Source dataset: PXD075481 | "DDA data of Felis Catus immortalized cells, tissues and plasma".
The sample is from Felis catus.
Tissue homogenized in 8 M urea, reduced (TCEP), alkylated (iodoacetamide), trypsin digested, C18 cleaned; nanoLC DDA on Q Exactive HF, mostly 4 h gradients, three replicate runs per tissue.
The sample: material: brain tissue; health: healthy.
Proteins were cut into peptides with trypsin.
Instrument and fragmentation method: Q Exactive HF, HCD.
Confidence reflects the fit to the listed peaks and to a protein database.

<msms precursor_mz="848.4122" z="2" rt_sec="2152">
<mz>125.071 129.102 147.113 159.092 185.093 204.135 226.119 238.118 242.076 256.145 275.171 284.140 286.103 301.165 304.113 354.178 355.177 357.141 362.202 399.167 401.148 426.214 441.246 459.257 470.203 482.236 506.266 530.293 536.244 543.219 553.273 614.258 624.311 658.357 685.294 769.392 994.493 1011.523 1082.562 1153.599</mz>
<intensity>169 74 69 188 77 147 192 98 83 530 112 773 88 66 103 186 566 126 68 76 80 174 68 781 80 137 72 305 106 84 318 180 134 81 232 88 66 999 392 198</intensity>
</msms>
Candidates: {"GSDPWAAPQQQAPSAGK": 0.99}
Modifications: none
Elemental formula: C73H110N22O25
Monoisotopic mass: 1694.8012 Da
Precursor error: +5.1 ppm
Cleavages seen: 11 of 16
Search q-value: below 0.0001
Protein: ENTH domain-containing protein (EPN2, A0ABI7XP41)
Position in protein: 407-423
Order not fixed by the main ion series: G1-P4, P8-Q10
Annotated peaks:
147.113	y1
204.135	y2
275.171	y3
362.202	y4
459.257	y5
530.293	y6
658.357	y7
1011.523	y10
506.266	y10++
1082.562	y11
1153.599	y12
357.141	b4
543.219	b5
614.258	b6
685.294	b7
129.102	y1-H2O
441.246	y5-H2O
769.392	y8-NH3
994.493	y10-NH3
242.076	b3-H2O
185.093	int(PS)
226.119	int(PQ)
256.145	int(PW-CO)
284.140	int(PW)
354.178	int(PQQ)
355.177	int(PWA)
399.167	int(DPW)
426.214	int(PWAA)
470.203	int(DPWA)
482.236	int(PQQQ)
553.273	int(PQQQA)
159.092	immonium W